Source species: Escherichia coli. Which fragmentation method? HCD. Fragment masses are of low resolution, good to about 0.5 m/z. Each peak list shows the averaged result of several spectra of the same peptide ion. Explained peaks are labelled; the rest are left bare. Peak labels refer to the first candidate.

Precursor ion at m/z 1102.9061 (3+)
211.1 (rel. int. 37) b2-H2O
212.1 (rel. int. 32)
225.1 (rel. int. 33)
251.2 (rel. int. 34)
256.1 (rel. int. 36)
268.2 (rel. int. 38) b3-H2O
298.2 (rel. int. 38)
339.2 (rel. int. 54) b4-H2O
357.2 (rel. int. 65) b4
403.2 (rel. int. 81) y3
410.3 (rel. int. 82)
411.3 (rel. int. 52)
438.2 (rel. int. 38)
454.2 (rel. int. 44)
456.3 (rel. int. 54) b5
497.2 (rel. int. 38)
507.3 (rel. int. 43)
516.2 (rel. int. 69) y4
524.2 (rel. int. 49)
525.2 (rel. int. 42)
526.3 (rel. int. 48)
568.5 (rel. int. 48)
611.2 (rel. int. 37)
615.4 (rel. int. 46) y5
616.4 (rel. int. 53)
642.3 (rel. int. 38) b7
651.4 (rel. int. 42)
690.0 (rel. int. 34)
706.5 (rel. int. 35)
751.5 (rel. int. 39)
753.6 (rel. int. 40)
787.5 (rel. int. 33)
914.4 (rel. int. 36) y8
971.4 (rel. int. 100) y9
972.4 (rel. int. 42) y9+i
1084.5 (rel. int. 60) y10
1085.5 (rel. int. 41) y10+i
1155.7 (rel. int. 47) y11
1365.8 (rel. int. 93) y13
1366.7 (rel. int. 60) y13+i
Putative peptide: EVGAVSVVDNTFLSPALQNPLALGADLVLHSC[Carbamidomethyl]
Probability: 0.90
Modifications: carbamidomethylation on C32
Molecular formula: C146H236N38O47S
Monoisotopic mass: 3305.6966 Da
From protein: Cystathionine gamma-synthase (metB, P00935)
Taxon: Escherichia coli
Stretches of unproven order: E1-A4, S6-V7, V8-N19, P20-L21, A25-L27, H30-C32